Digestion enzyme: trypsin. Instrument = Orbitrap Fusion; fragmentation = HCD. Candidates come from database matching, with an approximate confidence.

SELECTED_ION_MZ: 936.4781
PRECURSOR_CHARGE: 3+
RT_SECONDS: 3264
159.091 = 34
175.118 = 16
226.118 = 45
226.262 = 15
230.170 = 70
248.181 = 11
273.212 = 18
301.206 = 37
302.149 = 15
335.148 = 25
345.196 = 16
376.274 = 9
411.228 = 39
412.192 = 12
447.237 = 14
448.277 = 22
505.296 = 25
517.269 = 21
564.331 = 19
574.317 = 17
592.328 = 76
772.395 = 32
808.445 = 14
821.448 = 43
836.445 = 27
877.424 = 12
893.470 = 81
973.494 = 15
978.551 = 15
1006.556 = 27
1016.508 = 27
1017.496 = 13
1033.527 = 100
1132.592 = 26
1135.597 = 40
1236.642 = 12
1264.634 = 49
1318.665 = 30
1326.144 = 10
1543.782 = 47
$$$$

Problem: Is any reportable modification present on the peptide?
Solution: Yes, the peptide bears a TMT 6/10/11-plex tag on the N-terminus, a TMT 6/10/11-plex tag on K17 and carbamidomethylation on C19.

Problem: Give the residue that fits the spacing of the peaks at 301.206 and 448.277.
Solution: Observed difference: 147.071. Matching residue: phenylalanine (F). Residue mass: 147.068.

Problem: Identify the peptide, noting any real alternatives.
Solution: [TMT6plex]-AFGSPFGLEEPQWVPDK[TMT6plex]EC[Carbamidomethyl]R (prob. 99%)

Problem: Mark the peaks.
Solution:
Imm-W: 159.091
y1: 175.118
internal-PQ: 226.118
intact tag: 230.170
a1: 273.212
b1: 301.206
internal-PFG: 302.149
y2: 335.148
y4++: 411.228
b2: 448.277
b3: 505.296
y6++: 517.269
a4: 564.331
b4-H2O: 574.317
b4: 592.328
y10++: 772.395
y4: 821.448
b6: 836.445
b7: 893.470
a8: 978.551
b8: 1006.556
y6-NH3: 1016.508
y6: 1033.527
y7: 1132.592
b9: 1135.597
a10: 1236.642
b10: 1264.634
y8: 1318.665
y10: 1543.782

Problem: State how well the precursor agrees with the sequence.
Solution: The m/z calculates to 936.4791, so the error is -1.1 ppm.